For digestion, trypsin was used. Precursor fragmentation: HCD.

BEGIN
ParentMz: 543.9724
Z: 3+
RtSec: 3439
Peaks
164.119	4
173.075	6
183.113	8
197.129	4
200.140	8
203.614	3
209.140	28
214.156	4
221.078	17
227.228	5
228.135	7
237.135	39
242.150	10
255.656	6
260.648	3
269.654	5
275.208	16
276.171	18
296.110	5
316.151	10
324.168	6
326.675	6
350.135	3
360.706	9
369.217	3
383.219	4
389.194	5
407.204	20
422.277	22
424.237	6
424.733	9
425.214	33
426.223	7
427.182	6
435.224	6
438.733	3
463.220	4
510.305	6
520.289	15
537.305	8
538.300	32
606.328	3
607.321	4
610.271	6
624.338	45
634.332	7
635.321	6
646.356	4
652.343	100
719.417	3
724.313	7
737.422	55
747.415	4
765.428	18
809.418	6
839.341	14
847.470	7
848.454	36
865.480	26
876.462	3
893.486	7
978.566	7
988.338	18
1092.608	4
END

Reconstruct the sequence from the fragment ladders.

Precursor at m/z 543.9724 and 3+, hence neutral mass 1628.895 Da.

We read the y series from the C-terminus, starting from water plus a proton (19.018):
y2 275.208: +256.190 = possibly K + K
y3 422.277: +147.069 = F
y4 537.305: +115.028 = D
y5 624.338: +87.033 = S
y6 737.422: +113.084 = L/I
y7 865.480: +128.058 = Q
y8 978.566: +113.086 = L/I
y9 1092.608: +114.042 = N
Spacing between the final y ion and MH+: 537.29 = an unread stretch

With a proton (1.007) as the starting point, the b ladder from the N-terminus reads:
b2 237.135: +236.128 = possibly H + V (order not shown)
b3 324.168: +87.033 = S
b4 425.214: +101.046 = T
b5 538.300: +113.086 = L/I
b6 652.343: +114.043 = N
b7 765.428: +113.085 = L/I
b8 893.486: +128.058 = Q

The steps fix <gap 236.128>STLNLQLSDF<gap 256.190>, where a mass stands for residues that they leave open. L stands for leucine or isoleucine, which have the same mass.

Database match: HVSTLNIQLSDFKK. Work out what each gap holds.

Gap 236.128 -> HV (236.127)
Gap 256.190 -> KK (256.190)
Whole peptide: calculated 1628.889 Da, measured 1628.895.

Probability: 0.99
Interpreted peaks:
  275.208 y2
  422.277 y3
  537.305 y4
  624.338 y5
  737.422 y6
  369.217 y6(2+)
  865.480 y7
  978.566 y8
  1092.608 y9
  237.135 b2
  324.168 b3
  425.214 b4
  538.300 b5
  269.654 b5(2+)
  652.343 b6
  326.675 b6(2+)
  765.428 b7
  383.219 b7(2+)
  893.486 b8
  606.328 y5-H2O
  719.417 y6-H2O
  847.470 y7-H2O
  848.454 y7-NH3
  424.237 y7-H2O(2+)
  424.733 y7-NH3(2+)
  407.204 b4-H2O
  520.289 b5-H2O
  260.648 b5-H2O(2+)
  634.332 b6-H2O
  635.321 b6-NH3
  747.415 b7-H2O
  876.462 b8-NH3
  438.733 b8-NH3(2+)
  209.140 a2
  510.305 a5
  200.140 internal LN-CO
  214.156 internal IQ-CO
  228.135 internal LN
  242.150 internal IQ
  276.171 internal FK
  316.151 internal LSD
  350.135 internal SDF
  463.220 internal LSDF